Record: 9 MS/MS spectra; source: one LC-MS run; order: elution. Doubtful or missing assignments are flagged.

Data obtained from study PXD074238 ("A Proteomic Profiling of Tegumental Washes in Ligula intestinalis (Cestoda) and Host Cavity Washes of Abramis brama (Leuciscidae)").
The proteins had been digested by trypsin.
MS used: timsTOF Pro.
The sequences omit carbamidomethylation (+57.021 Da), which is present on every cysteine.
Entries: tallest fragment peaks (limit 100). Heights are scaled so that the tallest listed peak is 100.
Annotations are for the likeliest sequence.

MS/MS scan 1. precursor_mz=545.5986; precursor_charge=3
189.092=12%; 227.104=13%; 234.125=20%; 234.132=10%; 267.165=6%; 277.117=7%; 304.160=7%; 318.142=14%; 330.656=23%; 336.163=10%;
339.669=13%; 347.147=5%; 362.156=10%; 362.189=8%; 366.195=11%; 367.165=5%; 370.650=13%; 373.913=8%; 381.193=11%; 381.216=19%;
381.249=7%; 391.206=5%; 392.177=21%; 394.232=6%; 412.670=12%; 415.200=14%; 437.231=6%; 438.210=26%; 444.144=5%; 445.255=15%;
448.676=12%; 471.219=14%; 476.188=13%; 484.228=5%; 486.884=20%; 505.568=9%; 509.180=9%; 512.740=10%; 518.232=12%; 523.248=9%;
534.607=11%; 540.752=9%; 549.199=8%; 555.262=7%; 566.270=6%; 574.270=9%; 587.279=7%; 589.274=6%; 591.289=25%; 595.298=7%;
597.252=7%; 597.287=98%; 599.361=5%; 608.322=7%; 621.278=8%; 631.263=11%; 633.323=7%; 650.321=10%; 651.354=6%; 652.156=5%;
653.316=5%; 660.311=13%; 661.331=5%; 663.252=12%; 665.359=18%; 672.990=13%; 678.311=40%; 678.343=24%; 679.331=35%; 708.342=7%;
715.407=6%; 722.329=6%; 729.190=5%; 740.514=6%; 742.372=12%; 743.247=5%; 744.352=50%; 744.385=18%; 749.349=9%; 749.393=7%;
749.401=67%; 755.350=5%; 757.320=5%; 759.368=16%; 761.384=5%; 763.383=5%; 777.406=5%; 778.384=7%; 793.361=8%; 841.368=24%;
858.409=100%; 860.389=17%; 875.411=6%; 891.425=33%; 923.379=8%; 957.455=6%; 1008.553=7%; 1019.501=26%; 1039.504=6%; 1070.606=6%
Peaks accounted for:
- 381.216: y3 +FSK
- 597.287: y5 +SE
- 744.352: y6 +F
- 858.409: y7 +N
- 957.455: y8 +V
- 391.206: b3 +K[Formyl]HP
- 591.289: b5 +EA
- 678.311: b6 +S
- 339.669: b6++
- 891.425: b8 +VN
- 841.368: y7-NH3
- 574.270: b5-NH3
- 660.311: b6-H2O
- 330.656: b6-H2O++
- 759.368: b7-H2O
- 650.321: a6
Assignment: K[Formyl]HPEASVNFSEFSK
Confidence: tentative
Other possibilities: [Formyl]-KHPEASVNFSEFSK, tentative
Localization is not certain.

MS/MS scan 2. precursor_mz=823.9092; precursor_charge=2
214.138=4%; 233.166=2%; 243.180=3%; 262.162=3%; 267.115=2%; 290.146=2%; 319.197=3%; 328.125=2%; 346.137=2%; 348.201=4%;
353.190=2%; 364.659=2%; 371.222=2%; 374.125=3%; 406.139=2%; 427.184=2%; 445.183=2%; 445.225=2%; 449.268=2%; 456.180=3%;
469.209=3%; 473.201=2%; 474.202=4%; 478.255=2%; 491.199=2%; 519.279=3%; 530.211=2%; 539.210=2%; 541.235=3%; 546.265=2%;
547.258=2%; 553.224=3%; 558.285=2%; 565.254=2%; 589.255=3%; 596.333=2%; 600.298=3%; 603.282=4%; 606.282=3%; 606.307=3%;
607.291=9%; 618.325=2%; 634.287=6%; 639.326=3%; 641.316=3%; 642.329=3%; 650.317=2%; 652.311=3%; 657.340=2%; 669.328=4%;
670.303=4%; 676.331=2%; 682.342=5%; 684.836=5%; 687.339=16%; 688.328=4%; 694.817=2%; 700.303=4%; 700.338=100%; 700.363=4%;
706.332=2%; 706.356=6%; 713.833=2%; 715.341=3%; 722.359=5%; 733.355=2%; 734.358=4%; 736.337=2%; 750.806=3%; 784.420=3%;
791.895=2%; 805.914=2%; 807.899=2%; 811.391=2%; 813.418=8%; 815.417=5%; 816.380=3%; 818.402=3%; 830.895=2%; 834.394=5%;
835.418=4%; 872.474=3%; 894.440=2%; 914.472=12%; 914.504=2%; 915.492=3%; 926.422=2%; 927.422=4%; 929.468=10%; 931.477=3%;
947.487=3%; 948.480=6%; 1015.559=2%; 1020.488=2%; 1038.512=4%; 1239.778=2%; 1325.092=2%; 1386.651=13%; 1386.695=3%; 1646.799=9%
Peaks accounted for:
- 290.146: y2 +DR
- 546.265: y4 +QQ
- 603.282: y5 +G
- 700.338: y6 +P
- 813.418: y7 +I
- 914.472: y8 +T
- 650.317: y12++
- 1386.651: y13 +S
- 634.287: b6
- 733.355: b7 +V
- 834.394: b8 +T
- 947.487: b9 +I
- 641.316: y12-H2O++
- 684.836: y13-H2O++
- 715.341: b7-H2O
- 816.380: b8-H2O
- 929.468: b9-H2O
- 233.166: a2
Assignment: FLSN[Deamidated]GNVTIPGQQDR
Confidence: good
Other possibilities: FLSNGN[Deamidated]VTIPGQQDR, speculative
Localization is not certain.
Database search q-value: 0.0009

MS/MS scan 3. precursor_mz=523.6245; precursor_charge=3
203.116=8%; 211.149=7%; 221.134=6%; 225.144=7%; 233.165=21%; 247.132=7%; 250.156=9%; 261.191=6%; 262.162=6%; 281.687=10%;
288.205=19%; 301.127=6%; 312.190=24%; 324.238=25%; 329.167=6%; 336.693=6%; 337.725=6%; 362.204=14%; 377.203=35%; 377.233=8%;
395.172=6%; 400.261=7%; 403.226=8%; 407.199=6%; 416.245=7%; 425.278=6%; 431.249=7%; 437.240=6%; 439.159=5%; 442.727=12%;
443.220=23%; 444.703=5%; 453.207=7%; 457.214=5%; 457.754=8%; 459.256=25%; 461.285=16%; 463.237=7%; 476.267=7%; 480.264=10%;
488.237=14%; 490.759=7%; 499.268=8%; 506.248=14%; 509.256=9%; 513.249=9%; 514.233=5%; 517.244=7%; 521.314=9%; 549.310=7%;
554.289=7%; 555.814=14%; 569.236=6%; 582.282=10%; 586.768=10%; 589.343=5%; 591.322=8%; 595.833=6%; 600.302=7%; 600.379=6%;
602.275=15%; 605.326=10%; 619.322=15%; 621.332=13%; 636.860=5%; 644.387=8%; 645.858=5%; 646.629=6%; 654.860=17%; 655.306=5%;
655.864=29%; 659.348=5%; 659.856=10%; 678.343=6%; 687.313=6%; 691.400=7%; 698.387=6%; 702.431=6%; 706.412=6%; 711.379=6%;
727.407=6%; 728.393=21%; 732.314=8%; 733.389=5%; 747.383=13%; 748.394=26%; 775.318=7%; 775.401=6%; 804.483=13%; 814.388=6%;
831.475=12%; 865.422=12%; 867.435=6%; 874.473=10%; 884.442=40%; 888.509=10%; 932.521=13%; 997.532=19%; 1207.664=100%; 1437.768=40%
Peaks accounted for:
- 377.203: y3 +SE[Methyl]K
- 506.248: y4 +E
- 619.322: y5 +I
- 747.383: y6 +Q
- 884.442: y7 +H
- 442.727: y7++
- 997.532: y8 +L
- 499.268: y8++
- 555.814: y9++ +L
- 1207.664: y10 +P
- 403.226: y10+++
- 654.860: y11++ +T
- 728.393: y12++ +F
- 362.204: b3 +IFT
- 459.256: b4 +P
- 488.237: y4-H2O
- 867.435: y7-NH3
- 490.759: y8-NH3++
- 595.833: y10-NH3++
- 645.858: y11-H2O++
- 1437.768: y12-H2O
- 804.483: b7-H2O
- 932.521: b8-H2O
- 233.165: a2
- 312.190: int(TPL)
- 425.278: int(TPLL)
- 461.285: int(PLLH)
- 589.343: int(PLLHQ)
- 702.431: int(PLLHQI)
Assignment: IFTPLLHQIESE[Methyl]K
Confidence: fair
Other possibilities: none

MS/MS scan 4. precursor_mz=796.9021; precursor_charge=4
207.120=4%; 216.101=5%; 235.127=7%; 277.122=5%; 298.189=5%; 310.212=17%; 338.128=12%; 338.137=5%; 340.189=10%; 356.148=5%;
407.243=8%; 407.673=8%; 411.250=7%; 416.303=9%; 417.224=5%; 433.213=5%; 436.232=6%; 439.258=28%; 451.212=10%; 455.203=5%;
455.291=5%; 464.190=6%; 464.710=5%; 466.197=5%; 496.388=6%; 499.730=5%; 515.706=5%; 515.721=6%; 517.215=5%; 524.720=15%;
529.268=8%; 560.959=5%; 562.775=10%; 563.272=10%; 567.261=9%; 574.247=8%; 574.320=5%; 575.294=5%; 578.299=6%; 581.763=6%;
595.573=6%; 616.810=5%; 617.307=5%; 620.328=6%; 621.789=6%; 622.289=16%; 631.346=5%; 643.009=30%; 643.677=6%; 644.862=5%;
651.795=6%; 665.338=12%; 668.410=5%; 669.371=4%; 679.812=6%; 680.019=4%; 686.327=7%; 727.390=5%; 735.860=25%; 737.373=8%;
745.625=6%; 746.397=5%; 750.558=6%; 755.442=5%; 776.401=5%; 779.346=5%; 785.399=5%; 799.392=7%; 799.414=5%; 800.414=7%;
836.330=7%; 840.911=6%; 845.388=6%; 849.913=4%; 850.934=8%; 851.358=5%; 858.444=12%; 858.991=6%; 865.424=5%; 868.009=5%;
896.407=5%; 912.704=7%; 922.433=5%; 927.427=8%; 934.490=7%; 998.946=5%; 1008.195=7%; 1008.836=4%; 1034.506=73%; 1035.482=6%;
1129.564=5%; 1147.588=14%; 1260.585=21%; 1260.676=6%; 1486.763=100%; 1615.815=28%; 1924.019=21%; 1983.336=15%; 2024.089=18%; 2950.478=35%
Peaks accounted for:
- 416.303: y3 +LKR
- 1034.506: y9
- 1147.588: y10 +L
- 1260.676: y11 +I
- 1486.763: y13 +PE
- 1615.815: y14 +E
- 2024.089: y18
- 2950.478: y26
- 524.720: b9++
- 1260.585: b11 +IV
- 735.860: b13++ +PI
- 785.399: b14++ +V
- 849.913: b15++ +E
- 1129.564: y10-H2O
- 799.392: y14-H2O++
- 836.330: b7-H2O
- 515.721: b9-H2O++
- 621.789: b11-H2O++
- 622.289: b11-NH3++
- 776.401: b14-H2O++
- 840.911: b15-H2O++
- 310.212: int(IVP)
- 338.137: int(EPE-H2O)
- 340.189: int(PEI)
- 356.148: int(EPE)
- 407.243: int(HGIV)
Assignment: YASICQMHGIVPIVEPEILPD[Dehydrated]GDHDLKR
Confidence: speculative
Other possibilities: YASICQMHGIVPIVEPEILPDGD[Dehydrated]HDLKR, speculative; YASICQMHGIVPIVEPEILPDGDHD[Dehydrated]LKR, speculative
Localization is not certain.

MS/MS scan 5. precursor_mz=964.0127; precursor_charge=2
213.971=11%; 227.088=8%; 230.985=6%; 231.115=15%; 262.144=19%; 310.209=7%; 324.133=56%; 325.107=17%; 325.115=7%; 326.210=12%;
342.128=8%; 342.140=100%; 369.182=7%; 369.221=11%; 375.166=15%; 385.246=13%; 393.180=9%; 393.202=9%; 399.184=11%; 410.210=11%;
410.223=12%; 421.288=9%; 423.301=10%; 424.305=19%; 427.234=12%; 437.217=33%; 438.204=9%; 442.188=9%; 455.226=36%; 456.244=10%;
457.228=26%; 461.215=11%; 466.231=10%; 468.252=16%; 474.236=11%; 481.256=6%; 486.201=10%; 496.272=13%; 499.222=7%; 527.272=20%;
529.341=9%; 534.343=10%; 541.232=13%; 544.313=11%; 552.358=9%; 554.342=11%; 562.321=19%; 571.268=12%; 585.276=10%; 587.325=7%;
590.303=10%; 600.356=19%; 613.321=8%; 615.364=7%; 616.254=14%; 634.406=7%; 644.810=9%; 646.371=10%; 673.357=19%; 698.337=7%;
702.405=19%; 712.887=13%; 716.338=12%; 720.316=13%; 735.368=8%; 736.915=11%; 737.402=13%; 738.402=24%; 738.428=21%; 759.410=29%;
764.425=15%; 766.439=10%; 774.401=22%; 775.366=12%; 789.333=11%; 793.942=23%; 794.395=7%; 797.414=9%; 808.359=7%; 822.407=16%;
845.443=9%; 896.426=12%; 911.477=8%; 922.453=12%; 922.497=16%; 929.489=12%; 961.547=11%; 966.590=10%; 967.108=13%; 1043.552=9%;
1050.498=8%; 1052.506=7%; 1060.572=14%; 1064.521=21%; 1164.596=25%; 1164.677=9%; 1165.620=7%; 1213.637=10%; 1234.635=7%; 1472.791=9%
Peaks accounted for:
- 544.313: y5
- 673.357: y6 +E
- 774.401: y7 +T
- 1050.498: y9 +EF
- 1472.791: y13
- 736.915: y13++
- 342.140: b3 +[Formyl]-ANQ
- 455.226: b4 +L
- 764.425: b7 +PLV
- 527.272: y5-NH3
- 324.133: b3-H2O
- 325.115: b3-NH3
- 437.217: b4-H2O
- 438.204: b4-NH3
- 427.234: a4
- 423.301: int(LPLV)
Assignment: [Formyl]-ANQLPLVIEFTEQTAPK
Confidence: speculative
Other possibilities: none

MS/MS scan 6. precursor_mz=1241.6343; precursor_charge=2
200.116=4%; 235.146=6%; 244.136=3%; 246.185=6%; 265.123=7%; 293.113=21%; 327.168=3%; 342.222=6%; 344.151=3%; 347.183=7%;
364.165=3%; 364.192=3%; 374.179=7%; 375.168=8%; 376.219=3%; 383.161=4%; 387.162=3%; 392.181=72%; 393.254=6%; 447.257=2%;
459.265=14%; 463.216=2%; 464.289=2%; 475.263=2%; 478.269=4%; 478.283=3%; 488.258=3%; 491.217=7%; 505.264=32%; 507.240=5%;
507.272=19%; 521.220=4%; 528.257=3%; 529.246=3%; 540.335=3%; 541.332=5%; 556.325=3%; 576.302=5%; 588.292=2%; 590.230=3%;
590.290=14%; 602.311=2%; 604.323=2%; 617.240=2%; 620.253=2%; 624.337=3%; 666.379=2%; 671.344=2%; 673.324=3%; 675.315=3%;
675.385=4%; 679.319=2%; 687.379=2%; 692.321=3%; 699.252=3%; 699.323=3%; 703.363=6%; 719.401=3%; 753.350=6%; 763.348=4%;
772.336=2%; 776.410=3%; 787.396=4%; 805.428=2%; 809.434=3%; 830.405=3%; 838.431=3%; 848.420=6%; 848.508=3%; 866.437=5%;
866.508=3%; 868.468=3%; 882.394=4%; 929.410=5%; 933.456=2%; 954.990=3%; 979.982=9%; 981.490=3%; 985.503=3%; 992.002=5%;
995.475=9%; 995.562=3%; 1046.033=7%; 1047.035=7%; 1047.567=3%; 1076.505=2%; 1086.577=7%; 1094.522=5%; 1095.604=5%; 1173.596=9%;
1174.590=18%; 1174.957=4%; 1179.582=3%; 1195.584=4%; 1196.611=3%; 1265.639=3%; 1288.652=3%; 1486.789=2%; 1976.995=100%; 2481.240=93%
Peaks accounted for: nothing assigned
Assignment: unassigned

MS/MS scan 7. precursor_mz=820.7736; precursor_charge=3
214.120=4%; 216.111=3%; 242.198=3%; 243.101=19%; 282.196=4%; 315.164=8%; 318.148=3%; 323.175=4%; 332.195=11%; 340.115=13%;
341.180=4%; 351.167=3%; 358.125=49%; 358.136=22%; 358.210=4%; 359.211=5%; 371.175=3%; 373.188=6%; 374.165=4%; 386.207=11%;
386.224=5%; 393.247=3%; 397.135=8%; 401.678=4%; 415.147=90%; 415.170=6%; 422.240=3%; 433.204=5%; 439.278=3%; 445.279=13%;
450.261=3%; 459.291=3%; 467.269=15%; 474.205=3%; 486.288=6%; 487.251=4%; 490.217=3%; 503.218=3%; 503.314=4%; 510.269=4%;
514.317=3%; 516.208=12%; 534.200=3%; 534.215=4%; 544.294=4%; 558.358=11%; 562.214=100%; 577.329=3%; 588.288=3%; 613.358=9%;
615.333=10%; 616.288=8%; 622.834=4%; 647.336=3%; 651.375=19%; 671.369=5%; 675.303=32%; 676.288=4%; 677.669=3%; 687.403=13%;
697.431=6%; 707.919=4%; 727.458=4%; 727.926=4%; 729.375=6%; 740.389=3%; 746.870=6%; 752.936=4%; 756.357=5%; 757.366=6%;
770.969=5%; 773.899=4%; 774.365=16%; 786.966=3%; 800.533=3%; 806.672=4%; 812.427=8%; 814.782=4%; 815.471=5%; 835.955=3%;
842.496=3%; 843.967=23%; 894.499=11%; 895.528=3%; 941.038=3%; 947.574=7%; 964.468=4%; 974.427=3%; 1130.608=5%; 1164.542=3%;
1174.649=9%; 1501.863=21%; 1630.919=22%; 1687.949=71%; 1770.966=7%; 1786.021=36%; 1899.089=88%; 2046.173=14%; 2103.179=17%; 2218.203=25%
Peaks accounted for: nothing assigned
Assignment: no peptide assigned

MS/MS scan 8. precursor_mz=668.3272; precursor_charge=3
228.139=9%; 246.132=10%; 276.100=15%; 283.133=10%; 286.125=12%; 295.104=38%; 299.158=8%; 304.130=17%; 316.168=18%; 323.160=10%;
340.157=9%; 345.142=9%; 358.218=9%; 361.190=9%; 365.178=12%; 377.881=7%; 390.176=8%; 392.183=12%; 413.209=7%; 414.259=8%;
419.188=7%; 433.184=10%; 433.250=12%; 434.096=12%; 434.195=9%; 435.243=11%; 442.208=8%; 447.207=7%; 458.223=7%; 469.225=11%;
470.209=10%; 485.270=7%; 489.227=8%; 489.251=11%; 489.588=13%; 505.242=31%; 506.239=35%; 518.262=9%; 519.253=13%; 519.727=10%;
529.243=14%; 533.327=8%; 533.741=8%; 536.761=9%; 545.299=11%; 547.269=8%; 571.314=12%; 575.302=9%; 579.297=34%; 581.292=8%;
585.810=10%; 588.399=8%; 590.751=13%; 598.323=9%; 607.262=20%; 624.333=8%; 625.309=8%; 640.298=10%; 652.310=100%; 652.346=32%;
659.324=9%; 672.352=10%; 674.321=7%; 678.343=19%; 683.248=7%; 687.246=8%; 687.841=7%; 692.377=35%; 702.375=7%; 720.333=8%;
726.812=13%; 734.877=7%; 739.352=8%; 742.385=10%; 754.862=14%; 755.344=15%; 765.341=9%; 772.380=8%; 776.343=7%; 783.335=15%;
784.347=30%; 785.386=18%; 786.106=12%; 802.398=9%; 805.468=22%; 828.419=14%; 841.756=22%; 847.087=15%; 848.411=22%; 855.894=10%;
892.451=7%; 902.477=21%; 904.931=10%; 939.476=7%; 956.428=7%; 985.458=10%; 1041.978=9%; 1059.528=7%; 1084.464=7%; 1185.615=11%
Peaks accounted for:
- 579.297: y5
- 692.377: y6 +I
- 805.468: y7 +I
- 575.302: y10++ +TEN
- 295.104: b2 +[Formyl]-HE
- 505.242: b4 +LP
- 652.310: b5 +F
- 783.335: b6 +M
- 392.183: b6++
- 1084.464: b9 +ATE
- 902.477: y8-NH3
- 390.176: b3-H2O
- 765.341: b6-H2O
- 533.741: b9-H2O++
- 590.751: b10-H2O++
- 304.130: int(MAT)
- 316.168: int(IMA)
- 345.142: int(TEN)
- 358.218: int(IIM)
- 447.207: int(PFMA)
- 458.223: int(TENI)
- 489.251: int(LPFM)
Assignment: [Formyl]-HELPFMATENIIMAMVK
Confidence: good
Other possibilities: none
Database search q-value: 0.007

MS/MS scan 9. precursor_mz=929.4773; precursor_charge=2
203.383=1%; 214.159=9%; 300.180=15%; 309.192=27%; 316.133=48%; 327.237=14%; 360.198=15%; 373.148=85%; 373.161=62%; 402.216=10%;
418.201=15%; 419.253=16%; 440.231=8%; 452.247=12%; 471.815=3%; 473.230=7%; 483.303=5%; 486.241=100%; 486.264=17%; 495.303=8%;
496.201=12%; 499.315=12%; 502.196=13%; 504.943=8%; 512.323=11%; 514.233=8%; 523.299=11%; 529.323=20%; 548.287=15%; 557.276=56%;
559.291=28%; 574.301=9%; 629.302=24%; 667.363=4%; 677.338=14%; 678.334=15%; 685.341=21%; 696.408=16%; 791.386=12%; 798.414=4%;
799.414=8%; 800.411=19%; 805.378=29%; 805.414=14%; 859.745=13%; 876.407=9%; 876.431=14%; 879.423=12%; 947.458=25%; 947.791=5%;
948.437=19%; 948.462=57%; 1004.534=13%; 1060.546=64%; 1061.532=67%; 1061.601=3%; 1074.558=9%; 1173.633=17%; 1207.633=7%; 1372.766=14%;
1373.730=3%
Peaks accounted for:
- 548.287: y4
- 677.338: y5 +E
- 805.378: y6 +Q
- 876.431: y7 +A
- 947.458: y8 +A
- 1060.546: y9 +I
- 1173.633: y10 +I
- 316.133: b3 +[Formyl]-MVG
- 373.148: b4 +G
- 486.241: b5 +I
- 557.276: b6 +A
- 685.341: b7 +Q
- 798.414: b8 +I
- 402.216: y3-NH3
Assignment: [Formyl]-MVGGIAQIIAAQEEMLR
Confidence: good
Other possibilities: none
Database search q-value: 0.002